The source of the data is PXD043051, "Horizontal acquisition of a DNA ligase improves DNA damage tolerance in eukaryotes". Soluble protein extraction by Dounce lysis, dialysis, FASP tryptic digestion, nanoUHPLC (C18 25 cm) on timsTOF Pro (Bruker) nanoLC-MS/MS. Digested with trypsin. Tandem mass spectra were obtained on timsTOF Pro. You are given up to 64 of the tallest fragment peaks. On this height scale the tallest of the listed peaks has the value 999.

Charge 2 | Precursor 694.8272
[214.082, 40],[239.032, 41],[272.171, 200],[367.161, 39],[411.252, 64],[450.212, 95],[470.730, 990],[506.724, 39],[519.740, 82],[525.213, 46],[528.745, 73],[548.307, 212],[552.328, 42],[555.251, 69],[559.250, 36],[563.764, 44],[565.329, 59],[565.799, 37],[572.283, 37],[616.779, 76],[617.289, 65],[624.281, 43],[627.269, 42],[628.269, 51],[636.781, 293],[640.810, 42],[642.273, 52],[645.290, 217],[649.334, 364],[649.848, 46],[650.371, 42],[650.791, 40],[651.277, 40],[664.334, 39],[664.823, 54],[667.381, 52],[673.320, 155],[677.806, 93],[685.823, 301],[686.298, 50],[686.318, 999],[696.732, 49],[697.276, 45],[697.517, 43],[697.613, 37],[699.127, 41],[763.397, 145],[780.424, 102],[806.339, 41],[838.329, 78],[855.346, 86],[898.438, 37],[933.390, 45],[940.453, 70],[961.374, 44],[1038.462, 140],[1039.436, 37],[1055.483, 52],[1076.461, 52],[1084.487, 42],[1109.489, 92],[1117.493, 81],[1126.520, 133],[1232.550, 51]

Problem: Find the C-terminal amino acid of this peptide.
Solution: Arginine, symbol R.

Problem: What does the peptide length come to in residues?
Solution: The peptide has 11 residues.

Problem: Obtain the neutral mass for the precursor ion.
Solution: With 1.00728 as the proton mass, (m/z − 1.00728) × 2 = 1387.640 Da.

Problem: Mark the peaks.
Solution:
m/z 272.171: y2 +PR
m/z 565.329: y4 +HR
m/z 780.424: y6 +NT
m/z 940.453: y7 +C[+57.0215]
m/z 470.730: y7^2
m/z 1055.483: y8 +D
m/z 1126.520: y9 +A
m/z 563.764: y9^2
m/z 645.290: y10^2 +Y
m/z 961.374: b8
m/z 1117.493: b9 +R
m/z 559.250: b9^2
m/z 411.252: y3-NH3
m/z 548.307: y4-NH3
m/z 763.397: y6-NH3
m/z 1038.462: y8-NH3
m/z 519.740: y8-NH3^2
m/z 1109.489: y9-NH3
m/z 555.251: y9-NH3^2
m/z 636.781: y10-NH3^2
m/z 933.390: a8
m/z 685.823: precursor-H2O^2
m/z 686.318: precursor-NH3^2

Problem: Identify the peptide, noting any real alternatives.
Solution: VYADC[+57.0215]NTHRPR [high]

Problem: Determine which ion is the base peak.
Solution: m/z 686.318: precursor-NH3^2, the whole peptide after loss of ammonia.

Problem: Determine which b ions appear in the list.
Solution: b8 and b9.

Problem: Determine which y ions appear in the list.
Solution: y2, y4, y6, y7, y8, y9 and y10.